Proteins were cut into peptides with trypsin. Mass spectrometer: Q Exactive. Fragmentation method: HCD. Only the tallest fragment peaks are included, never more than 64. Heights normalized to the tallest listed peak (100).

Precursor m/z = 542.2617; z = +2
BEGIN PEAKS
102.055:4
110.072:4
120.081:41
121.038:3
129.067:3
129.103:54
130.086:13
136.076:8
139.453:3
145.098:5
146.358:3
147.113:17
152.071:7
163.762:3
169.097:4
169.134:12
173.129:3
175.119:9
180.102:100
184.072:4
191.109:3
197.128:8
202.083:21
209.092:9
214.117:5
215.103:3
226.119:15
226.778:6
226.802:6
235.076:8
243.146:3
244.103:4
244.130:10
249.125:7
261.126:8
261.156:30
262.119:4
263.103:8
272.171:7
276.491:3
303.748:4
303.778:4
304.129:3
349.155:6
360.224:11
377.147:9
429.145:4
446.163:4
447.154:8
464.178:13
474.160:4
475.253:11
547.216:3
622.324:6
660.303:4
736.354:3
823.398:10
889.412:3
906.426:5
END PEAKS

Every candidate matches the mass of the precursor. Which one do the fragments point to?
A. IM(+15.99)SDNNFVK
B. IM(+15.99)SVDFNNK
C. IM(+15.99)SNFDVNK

IM(+15.99)SNFDVNK, candidate C.

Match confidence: confident, 99%
Marked peaks: 147.113 y1, 261.156 y2, 360.224 y3, 475.253 y4, 622.324 y5, 736.354 y6, 823.398 y7, 261.126 b2, 129.103 y1-H2O, 130.086 y1-NH3, 243.146 y2-H2O, 244.130 y2-NH3, 197.128 b2-CH4SO, 660.303 b6-CH4SO, 377.147 int NFD, 464.178 int SNFD, 120.081 F immonium